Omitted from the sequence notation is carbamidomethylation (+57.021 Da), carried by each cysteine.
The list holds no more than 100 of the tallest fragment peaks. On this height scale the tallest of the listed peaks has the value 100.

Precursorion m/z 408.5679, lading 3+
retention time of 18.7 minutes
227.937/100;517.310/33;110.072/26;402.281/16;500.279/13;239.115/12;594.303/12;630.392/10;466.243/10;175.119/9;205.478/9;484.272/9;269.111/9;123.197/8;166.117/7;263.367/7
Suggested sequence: HTLNQIDKVR
Confidence: secure, 99%
Molecular formula: C52H90N18O16
Intensity explained: 49%
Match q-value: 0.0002
Protein match: Alpha-2-HS-glycoprotein (Ahsg, G5BT89)
Observed mass: 1222.682 Da
Order not shown by the fragments: H1-T2, L3-N4, K8-V9
Peak assignments: imm(H) at 110.072, y1 at 175.119, b2 at 239.115, y3 at 402.281, b4 at 466.243, y4-17 at 500.279, y4 at 517.310, b5 at 594.303, y5 at 630.392

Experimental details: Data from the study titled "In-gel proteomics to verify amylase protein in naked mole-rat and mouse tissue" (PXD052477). The study's record names Mus musculus and Heterocephalus glaber. Sample conditions: extract: in-gel tryptic digest. Protein cleavage by trypsin. For these measurements the instrument was Orbitrap Exploris 480 and fragmentation was done by HCD.